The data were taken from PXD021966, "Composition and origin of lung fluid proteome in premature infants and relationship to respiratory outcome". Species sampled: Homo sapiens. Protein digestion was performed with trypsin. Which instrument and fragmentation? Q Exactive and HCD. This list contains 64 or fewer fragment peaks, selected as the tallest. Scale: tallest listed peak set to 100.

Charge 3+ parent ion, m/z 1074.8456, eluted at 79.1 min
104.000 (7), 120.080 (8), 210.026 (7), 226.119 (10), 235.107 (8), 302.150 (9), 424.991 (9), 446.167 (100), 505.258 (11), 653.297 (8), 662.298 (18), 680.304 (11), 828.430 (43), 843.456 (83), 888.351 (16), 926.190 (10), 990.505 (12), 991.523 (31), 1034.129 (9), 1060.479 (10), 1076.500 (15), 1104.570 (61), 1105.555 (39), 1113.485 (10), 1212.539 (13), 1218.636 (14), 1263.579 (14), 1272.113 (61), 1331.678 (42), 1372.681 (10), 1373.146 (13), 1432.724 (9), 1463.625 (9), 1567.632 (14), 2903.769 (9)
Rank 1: ATFC(cam)SLPNDKEGSC(cam)PQVNINFPQLGLC(cam)R (prob. 90%)
Formula: C137H216N40O44S3
Precursor mass error: +2.9 ppm
Intensity explained: 53%
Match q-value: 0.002
Protein match: WAP four-disulfide core domain protein 2 (WFDC2, Q14508)
Residues: 67-94
Organism: Homo sapiens
Peak assignments:
104.000 7 unassigned
120.080 8 Imm-F
210.026 7 unassigned
226.119 10 PQ internal
235.107 8 unassigned
302.150 9 b3-H2O
424.991 9 unassigned
446.167 100 unassigned
505.258 11 y4
653.297 8 unassigned
662.298 18 b6-H2O
680.304 11 b6
828.430 43 y14(2+)
843.456 83 y7
888.351 16 unassigned
926.190 10 unassigned
990.505 12 y8
991.523 31 unassigned
1034.129 9 unassigned
1060.479 10 unassigned
1076.500 15 unassigned
1104.570 61 y9
1105.555 39 unassigned
1113.485 10 unassigned
1212.539 13 unassigned
1218.636 14 unassigned
1263.579 14 b11
1272.113 61 y22(2+)
1331.678 42 y11
1372.681 10 unassigned
1373.146 13 unassigned
1432.724 9 unassigned
1463.625 9 unassigned
1567.632 14 b14
2903.769 9 unassigned